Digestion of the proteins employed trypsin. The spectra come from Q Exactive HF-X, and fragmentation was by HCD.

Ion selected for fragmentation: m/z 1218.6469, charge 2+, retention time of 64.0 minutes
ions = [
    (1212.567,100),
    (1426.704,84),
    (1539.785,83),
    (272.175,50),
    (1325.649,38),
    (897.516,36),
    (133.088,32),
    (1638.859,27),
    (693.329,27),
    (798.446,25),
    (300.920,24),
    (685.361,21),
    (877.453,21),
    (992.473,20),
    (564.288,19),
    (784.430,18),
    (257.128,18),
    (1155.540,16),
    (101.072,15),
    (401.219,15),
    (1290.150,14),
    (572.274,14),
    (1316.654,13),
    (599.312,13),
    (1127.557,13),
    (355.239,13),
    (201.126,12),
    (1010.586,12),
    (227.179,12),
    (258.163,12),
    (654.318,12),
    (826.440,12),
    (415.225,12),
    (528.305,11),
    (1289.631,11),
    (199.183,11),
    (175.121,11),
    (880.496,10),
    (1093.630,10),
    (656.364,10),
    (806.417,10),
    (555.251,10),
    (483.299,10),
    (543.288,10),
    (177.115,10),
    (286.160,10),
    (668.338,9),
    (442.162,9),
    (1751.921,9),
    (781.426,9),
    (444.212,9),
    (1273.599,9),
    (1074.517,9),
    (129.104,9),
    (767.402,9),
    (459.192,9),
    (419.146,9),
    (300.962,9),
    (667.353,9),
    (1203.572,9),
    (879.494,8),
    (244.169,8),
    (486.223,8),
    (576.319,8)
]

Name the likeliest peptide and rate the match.
LLQQSDLVITLGYDAIEYEPR
Assignment confidence: 0.99

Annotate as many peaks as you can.
101.072 [Q immonium], 175.121 [y1], 199.183 [a2], 227.179 [b2], 257.128 [QQ internal], 272.175 [y2], 355.239 [b3], 401.219 [y3], 415.225 [SDLV internal], 444.212 [QSDL internal], 459.192 [QQSD internal], 483.299 [b4], 564.288 [y4], 654.318 [y11-H2O++], 667.353 [b6-H2O], 668.338 [b6-NH3], 685.361 [b6], 693.329 [y5], 781.426 [b7-NH3], 798.446 [b7], 806.417 [y6], 877.453 [y7], 880.496 [b8-NH3], 897.516 [b8], 992.473 [y8], 1093.630 [b10-H2O], 1155.540 [y9], 1212.567 [y10], 1325.649 [y11], 1426.704 [y12], 1539.785 [y13], 1638.859 [y14]

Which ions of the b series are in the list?
b2, b3, b4, b6, b7 and b8.

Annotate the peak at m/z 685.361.
The ion b6 gives the peak at m/z 685.361; it corresponds to the first 6 residues (LLQQSD), charge 1+.